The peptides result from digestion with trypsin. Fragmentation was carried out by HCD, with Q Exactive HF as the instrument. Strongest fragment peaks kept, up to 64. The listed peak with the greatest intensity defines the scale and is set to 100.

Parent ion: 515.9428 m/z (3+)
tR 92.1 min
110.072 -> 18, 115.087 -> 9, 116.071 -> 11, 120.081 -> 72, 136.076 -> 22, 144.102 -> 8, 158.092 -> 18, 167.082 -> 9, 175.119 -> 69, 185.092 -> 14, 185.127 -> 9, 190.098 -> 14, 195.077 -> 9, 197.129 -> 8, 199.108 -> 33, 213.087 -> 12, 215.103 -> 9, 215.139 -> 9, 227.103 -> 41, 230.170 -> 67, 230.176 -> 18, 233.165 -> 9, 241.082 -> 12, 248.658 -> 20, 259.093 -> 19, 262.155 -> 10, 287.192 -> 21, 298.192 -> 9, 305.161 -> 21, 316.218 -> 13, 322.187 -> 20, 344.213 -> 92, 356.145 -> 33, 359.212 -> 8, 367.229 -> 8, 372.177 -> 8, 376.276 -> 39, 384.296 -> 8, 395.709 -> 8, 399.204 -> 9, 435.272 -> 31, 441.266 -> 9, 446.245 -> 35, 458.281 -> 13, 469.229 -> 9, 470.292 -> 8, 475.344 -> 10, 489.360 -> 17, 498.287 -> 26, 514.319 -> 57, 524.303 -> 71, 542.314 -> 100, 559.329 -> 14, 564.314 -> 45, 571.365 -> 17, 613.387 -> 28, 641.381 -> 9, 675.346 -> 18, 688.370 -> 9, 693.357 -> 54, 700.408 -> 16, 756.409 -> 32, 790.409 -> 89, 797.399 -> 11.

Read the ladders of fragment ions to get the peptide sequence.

The precursor m/z of 515.9428 at charge 3+ translates to a neutral mass of 1544.807 Da.

Start at 19.018 (water plus a proton) and follow the y series from the C-terminus:
y1 175.119: +156.101 = R
y2 322.187: +147.068 = F
y3 435.272: +113.085 = L/I
y4 564.314: +129.042 = E
y5 693.357: +129.043 = E
y6 790.409: +97.052 = P
Difference between MH+ and the last y ion: 755.40 = a gap, not read here

b ions, from the N-terminus, starting at a proton (1.007):
b1 287.192: +286.185 = G with the terminal +229.16
b2 344.213: +57.021 = G
b3 441.266: +97.053 = P
b4 542.314: +101.048 = T
b5 641.381: +99.067 = V
b6 756.409: +115.028 = D

The peptide comes out as [+229.1629]-GGPTVDPEELFR, calculated mass 1544.804 Da. The masses do not tell L from I, so that choice is not read from the ladders.

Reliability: 0.99
Peak annotations: y1 (175.119), y2 (322.187), y3 (435.272), y4 (564.314), y5 (693.357), y6 (790.409), y6(2+) (395.709), b1 (287.192), b2 (344.213), b3 (441.266), b4 (542.314), b5 (641.381), b6 (756.409), y1-NH3 (158.092), y2-NH3 (305.161), y5-H2O (675.346), b4-H2O (524.303), a2 (316.218), a4 (514.319), a5 (613.387), int(DP-CO) (185.092), int(PT) (199.108), int(DP) (213.087), int(VD) (215.103), int(PE) (227.103), int(EE-H2O) (241.082), int(EE) (259.093), int(PEE) (356.145), int(EEL) (372.177), int(PEEL) (469.229), imm F (120.081), whole tag (230.170)